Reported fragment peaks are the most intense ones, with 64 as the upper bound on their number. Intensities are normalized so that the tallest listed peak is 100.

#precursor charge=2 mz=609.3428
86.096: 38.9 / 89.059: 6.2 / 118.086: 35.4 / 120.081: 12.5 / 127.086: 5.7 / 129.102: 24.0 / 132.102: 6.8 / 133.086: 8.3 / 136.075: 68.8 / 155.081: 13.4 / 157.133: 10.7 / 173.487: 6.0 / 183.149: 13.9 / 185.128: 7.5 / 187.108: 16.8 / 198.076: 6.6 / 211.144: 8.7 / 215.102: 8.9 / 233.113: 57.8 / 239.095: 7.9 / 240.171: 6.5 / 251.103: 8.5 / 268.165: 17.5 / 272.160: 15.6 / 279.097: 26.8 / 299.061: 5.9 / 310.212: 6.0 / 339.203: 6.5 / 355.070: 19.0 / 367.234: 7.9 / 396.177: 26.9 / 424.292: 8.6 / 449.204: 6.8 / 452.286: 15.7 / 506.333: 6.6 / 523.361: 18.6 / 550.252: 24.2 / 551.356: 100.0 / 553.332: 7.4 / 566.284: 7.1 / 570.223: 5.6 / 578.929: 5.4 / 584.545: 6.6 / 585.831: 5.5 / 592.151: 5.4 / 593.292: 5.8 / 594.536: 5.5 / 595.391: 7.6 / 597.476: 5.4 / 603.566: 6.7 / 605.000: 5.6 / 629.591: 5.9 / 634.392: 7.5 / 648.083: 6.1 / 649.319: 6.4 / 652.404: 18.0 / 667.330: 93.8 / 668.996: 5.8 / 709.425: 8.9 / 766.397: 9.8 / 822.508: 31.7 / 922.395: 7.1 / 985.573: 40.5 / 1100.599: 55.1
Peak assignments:
imm L/I 86.096
y1 118.086
int GP-CO 127.086
imm Y 136.075
int GP 155.081
a2 157.133
int PL-CO 183.149
b2 185.128
int PL 211.144
y2-H2O 215.102
y2 233.113
int YD-CO 251.103
int LGP 268.165
int TGL 272.160
int YD 279.097
int PLV 310.212
b4 339.203
int GPLV 367.234
y3 396.177
a5 424.292
int GLYD 449.204
b5 452.286
a6 523.361
b6 551.356
y5 566.284
b7-H2O 634.392
y6-H2O 649.319
b7 652.404
y6 667.330
b8 709.425
y7 766.397
b9 822.508
b10 985.573
b11 1100.599
Suggested sequence: ALGPLVTGLYDV - near certain, 99%
Precursor mass error: +0.6 ppm
Bonds covered: 9 of 11
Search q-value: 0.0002
Source protein: Uridine 5'-monophosphate synthase (UMPS, P11172)
Position in protein: 7-18
Observed mass: 1216.671 Da

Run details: Source organism: Homo sapiens. Recorded for this sample: run type: fraction series; strain: SK-N-MC expressing HLA-A*02:01; material: cells; health: Ewing sarcoma; treatment: interferon gamma; dose: 100 IU/mL; time: 24 h; extract: HLA class I peptides (bb7.2 immunoprecipitation); fraction: 4. The peptides were analyzed without enzymatic digestion. Mass spectrometer: Orbitrap Fusion. Fragmentation method: HCD.